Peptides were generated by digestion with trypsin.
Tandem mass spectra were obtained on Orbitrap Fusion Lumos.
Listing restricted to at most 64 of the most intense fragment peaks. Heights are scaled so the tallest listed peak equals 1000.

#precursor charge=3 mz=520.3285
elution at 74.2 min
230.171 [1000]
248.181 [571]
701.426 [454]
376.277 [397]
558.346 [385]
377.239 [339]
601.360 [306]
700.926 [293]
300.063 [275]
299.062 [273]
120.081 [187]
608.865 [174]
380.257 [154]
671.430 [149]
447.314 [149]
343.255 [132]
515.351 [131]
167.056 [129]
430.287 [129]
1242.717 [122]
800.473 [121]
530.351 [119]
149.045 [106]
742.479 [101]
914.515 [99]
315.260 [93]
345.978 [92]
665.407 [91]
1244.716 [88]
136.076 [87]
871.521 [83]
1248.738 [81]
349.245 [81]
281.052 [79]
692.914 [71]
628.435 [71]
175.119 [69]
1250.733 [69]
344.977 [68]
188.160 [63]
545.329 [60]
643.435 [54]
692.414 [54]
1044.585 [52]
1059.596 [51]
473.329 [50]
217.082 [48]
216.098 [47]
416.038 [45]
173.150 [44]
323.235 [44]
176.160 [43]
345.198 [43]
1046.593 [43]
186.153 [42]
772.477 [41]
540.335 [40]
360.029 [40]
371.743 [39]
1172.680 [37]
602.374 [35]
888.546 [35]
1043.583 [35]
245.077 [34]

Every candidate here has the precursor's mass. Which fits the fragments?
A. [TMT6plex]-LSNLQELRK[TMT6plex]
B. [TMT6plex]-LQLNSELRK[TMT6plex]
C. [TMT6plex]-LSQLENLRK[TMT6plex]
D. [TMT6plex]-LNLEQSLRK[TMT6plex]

Candidate C: [TMT6plex]-LSQLENLRK[TMT6plex].

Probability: 99%
Marked peaks:
mz,ion
376.277,y1 +K[TMT6plex]
323.235,y3++ +LR
380.257,y4++ +N
888.546,y5 +E
608.865,y8++ +SQL
343.255,b1 +[TMT6plex]-L
430.287,b2 +S
558.346,b3 +Q
671.430,b4 +L
800.473,b5 +E
914.515,b6 +N
515.351,y2-NH3
628.435,y3-NH3
742.479,y4-NH3
371.743,y4-NH3++
871.521,y5-NH3
540.335,b3-H2O
315.260,a1
530.351,a3
643.435,a4
772.477,a5
230.171,whole tag